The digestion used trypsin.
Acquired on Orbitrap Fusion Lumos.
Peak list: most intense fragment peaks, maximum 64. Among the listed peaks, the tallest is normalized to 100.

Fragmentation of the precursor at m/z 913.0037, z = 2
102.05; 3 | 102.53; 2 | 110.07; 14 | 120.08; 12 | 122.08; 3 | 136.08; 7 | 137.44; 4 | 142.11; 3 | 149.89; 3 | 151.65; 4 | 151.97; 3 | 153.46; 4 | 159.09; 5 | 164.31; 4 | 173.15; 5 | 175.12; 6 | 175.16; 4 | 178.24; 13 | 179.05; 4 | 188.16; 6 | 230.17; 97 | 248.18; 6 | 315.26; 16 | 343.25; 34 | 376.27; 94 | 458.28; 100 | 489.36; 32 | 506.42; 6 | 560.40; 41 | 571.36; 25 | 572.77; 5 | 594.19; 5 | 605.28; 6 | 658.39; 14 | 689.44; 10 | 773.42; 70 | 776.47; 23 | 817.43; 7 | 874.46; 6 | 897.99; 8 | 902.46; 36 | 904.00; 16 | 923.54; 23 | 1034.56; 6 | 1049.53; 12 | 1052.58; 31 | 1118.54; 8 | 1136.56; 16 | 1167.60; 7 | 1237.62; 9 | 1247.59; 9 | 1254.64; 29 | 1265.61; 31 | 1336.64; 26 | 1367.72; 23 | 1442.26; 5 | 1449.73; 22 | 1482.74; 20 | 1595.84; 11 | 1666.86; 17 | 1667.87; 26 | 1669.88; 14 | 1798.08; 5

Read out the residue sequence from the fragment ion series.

The precursor m/z of 913.0037 at charge 2+ translates to a neutral mass of 1823.993 Da.

y series, read from the C-terminus, starting from water plus a proton (19.018):
y1 376.27: +357.25 = K(+229.16)
y2 489.36: +113.09 = L/I
y3 560.40: +71.04 = A
y4 689.44: +129.04 = E
y5 776.47: +87.03 = S
y6 923.54: +147.07 = F
y7 1052.58: +129.04 = E
y8 1167.60: +115.02 = D
y9 1254.64: +87.04 = S
y10 1367.72: +113.08 = L/I
y11 1482.74: +115.02 = D
End of the y ladder to MH+: 342.26 = L/I with the terminal +229.16

For the b series, read from the N-terminus and start from a proton (1.007):
b1 343.25: +342.24 = L/I with the terminal +229.16
b2 458.28: +115.03 = D
b3 571.36: +113.08 = L/I
b4 658.39: +87.03 = S
b5 773.42: +115.03 = D
b6 902.46: +129.04 = E
b7 1049.53: +147.07 = F
b8 1136.56: +87.03 = S
b9 1265.61: +129.05 = E
b10 1336.64: +71.03 = A
b11 1449.73: +113.09 = L/I
Difference between MH+ less water and the last b ion: 357.26 = K(+229.16)

The peptide assignment is [TMT6plex]-LDISDEFSEAIK[TMT6plex], for which the calculated mass is 1823.992 Da. Caveat: nothing in these steps tells L from I.

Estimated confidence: almost certain, 99%
Labelled peaks: 102.05 is immonium E, 120.08 is immonium F, 230.17 is whole tag, 315.26 is a_1, 343.25 is b_1, 376.27 is y_1, 458.28 is b_2, 489.36 is y_2, 560.40 is y_3, 571.36 is b_3, 658.39 is b_4, 689.44 is y_4, 773.42 is b_5, 776.47 is y_5, 874.46 is a_6, 902.46 is b_6, 904.00 is precursor-H2O²⁺, 923.54 is y_6, 1034.56 is y_7-H2O, 1049.53 is b_7, 1052.58 is y_7, 1136.56 is b_8, 1167.60 is y_8, 1237.62 is y_9-NH3, 1247.59 is b_9-H2O, 1254.64 is y_9, 1265.61 is b_9, 1336.64 is b_10, 1367.72 is y_10, 1449.73 is b_11, 1482.74 is y_11